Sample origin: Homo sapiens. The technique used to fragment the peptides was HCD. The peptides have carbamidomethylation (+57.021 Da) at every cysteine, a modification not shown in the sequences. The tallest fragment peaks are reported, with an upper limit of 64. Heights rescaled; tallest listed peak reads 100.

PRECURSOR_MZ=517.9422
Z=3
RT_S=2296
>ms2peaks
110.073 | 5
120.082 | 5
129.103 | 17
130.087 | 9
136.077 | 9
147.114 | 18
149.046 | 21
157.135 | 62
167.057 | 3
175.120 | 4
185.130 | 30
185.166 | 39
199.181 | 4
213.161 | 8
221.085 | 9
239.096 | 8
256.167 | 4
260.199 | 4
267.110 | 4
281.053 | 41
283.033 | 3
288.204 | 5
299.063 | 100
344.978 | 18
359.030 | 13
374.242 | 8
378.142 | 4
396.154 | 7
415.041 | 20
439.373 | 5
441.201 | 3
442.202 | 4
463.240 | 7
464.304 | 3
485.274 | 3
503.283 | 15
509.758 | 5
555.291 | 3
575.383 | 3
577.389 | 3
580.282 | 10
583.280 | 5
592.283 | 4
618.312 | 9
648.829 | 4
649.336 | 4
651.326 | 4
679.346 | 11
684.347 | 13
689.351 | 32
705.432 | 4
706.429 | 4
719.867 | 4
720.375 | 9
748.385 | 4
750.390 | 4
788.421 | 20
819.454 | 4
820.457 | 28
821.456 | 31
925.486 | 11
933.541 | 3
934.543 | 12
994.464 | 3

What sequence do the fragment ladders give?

The precursor at m/z 517.9422, charge 3+, has a neutral mass of 1550.805 Da.

y series, C-terminal end first, starting from the mass of water plus a proton (19.018):
y1 147.114: +128.096 = K
y2 260.199: +113.085 = L/I
y3 374.242: +114.043 = N
y4 503.283: +129.041 = E
y5 618.312: +115.029 = D
y6 689.351: +71.039 = A
y7 788.421: +99.070 = V
y8 925.486: +137.065 = H
Subtracting the last y ion from MH+: 626.33 = a stretch that the mass alone does not identify

Starting from a proton (1.007), the b series reads from the N-terminus:
b2 185.130: +184.123 = a gap that could be A + L/I
b3 256.167: +71.037 = A

Joining the ladders at b 256.167 and y 925.486: 371.17 = a stretch that the mass alone does not identify

Result: <184.123>A<371.17>HVADENLK, incomplete where a mass is shown. Mass does not tell L from I, so L stands for either.

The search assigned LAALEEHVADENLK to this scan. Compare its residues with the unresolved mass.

LA accounts for the 184.123 gap (calc. 184.121).
LEE accounts for the 371.17 gap (calc. 371.169).
Peptide mass: 1550.794 Da (calculated).

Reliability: confident, 99%
Marked peaks:
147.114	y1
260.199	y2
374.242	y3
503.283	y4
618.312	y5
689.351	y6
788.421	y7
925.486	y8
463.240	y8++
592.283	y10++
648.829	y11++
684.347	y12++
719.867	y13++
185.130	b2
256.167	b3
129.103	y1-H2O
130.087	y1-NH3
485.274	y4-H2O
583.280	y10-H2O++
157.135	a2
378.142	int. EEH-H2O
396.154	int. EEH
110.073	immonium H
649.336	y11++ isotope